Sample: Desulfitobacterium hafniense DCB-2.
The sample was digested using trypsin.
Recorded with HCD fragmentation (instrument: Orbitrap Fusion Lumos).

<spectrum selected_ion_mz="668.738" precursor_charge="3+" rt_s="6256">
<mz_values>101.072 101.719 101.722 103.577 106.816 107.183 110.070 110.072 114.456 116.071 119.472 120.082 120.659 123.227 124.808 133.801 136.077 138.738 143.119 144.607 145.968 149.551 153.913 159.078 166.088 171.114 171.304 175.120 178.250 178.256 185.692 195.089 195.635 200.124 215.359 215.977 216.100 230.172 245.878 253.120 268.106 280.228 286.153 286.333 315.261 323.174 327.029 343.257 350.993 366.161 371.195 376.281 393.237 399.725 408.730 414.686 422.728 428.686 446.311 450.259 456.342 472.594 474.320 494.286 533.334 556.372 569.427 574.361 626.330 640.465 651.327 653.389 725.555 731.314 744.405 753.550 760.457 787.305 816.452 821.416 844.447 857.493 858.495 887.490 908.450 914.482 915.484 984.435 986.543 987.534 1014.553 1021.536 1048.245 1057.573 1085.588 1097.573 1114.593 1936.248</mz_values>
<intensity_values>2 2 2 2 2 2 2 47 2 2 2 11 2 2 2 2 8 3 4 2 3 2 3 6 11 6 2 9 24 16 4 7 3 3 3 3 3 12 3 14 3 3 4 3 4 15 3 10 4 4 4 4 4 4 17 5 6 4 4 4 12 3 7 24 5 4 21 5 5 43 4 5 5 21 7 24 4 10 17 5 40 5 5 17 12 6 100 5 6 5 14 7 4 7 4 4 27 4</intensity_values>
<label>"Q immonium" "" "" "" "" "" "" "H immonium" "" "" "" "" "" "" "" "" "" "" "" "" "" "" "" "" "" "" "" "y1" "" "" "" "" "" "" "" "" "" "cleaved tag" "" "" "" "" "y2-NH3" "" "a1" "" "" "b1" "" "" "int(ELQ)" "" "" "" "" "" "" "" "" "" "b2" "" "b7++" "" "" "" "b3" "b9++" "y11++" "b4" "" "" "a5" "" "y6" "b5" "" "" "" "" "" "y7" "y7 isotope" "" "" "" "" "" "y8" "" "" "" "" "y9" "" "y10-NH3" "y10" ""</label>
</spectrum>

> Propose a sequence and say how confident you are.
(tmt)-LLLALHGAELQEIAQR (99%)

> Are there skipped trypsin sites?
Missed sites: 0.

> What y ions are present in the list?
y1, y6, y7, y8, y9, y10 and y11.

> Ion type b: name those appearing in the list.
b1, b2, b3, b4, b5, b7 and b9.

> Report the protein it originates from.
Homoserine dehydrogenase (Dhaf_1386, B8G2C4), residues 106 to 121.